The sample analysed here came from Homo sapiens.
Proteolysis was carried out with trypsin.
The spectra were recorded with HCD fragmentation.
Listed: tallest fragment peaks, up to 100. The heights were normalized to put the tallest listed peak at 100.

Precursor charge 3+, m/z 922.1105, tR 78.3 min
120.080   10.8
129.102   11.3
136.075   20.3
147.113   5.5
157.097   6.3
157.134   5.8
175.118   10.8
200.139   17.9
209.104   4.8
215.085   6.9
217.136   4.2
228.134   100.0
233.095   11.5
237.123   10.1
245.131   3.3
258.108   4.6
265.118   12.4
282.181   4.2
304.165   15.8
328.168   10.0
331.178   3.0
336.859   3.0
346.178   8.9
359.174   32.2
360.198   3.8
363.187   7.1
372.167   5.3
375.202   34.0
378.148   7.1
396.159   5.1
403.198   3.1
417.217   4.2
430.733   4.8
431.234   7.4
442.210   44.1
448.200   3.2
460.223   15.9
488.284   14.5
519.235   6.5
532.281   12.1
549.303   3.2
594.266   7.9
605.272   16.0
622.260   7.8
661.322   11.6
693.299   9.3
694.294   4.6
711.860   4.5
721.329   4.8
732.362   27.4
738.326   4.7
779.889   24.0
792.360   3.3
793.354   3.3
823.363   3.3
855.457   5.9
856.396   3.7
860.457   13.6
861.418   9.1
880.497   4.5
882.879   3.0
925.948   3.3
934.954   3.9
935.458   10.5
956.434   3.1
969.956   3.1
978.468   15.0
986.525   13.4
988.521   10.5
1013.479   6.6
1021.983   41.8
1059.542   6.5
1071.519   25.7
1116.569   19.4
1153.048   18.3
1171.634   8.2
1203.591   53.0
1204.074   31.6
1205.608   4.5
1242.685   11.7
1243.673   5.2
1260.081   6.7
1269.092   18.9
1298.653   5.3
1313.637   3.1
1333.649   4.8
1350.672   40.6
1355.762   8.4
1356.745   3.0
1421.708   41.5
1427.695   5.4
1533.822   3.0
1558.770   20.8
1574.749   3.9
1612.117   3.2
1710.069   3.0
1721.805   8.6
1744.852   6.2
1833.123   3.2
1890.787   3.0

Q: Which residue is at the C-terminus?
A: The residue is arginine (R).

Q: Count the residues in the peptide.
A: It has 25 residues.

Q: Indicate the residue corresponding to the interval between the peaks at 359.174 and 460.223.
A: The gap equals 101.049 and corresponds to threonine (T), which has a residue mass of 101.048.

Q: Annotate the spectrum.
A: 120.080 [immonium F] | 136.075 [immonium Y] | 175.118 [y1] | 200.139 [a2] | 209.104 [int HA] | 215.085 [int MT-18] | 217.136 [int IM-28] | 228.134 [b2] | 233.095 [int MT] | 237.123 [int TY-28] | 245.131 [int IM] | 265.118 [int TY] | 328.168 [int IMT-18] | 331.178 [a3] | 346.178 [int IMT] | 359.174 [b3] | 360.198 [y3] | 372.167 [int YHA] | 378.148 [int MTY-18] | 396.159 [int MTY] | 430.733 [y8^2+] | 431.234 [y4] | 442.210 [b4-18] | 448.200 [int FYH] | 460.223 [b4] | 519.235 [int FYHA] | 532.281 [y5] | 605.272 [b5-18] | 661.322 [y6] | 732.362 [y7] | 779.889 [y15^2+] | 860.457 [y8] | 861.418 [y16^2+] | 925.948 [y17-18^2+] | 934.954 [y17^2+] | 969.956 [y18-17^2+] | 978.468 [y18^2+] | 988.521 [y9] | 1013.479 [y19-17^2+] | 1021.983 [y19^2+] | 1059.542 [y10] | 1071.519 [y20^2+] | 1116.569 [y11] | 1153.048 [y21^2+] | 1260.081 [y23-18^2+] | 1269.092 [y23^2+] | 1333.649 [y13-17] | 1350.672 [y13] | 1421.708 [y14] | 1558.770 [y15]

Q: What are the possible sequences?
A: [+43.0058]-AIMTYVSSFYHAFSGAQKAETAANR (prob. 99%)

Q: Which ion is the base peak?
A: m/z 228.134 corresponds to b2, i.e. the first 2 residues (AI), charge 1+.

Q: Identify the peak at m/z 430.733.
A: The peak at m/z 430.733 is assigned to y8^2+, which represents the last 8 residues (KAETAANR), charge 2+.

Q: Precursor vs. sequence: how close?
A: m/z calculated: 922.1098. Resulting error: +0.8 ppm.

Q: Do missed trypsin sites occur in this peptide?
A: Yes, 1; the enzyme did not cut after K18.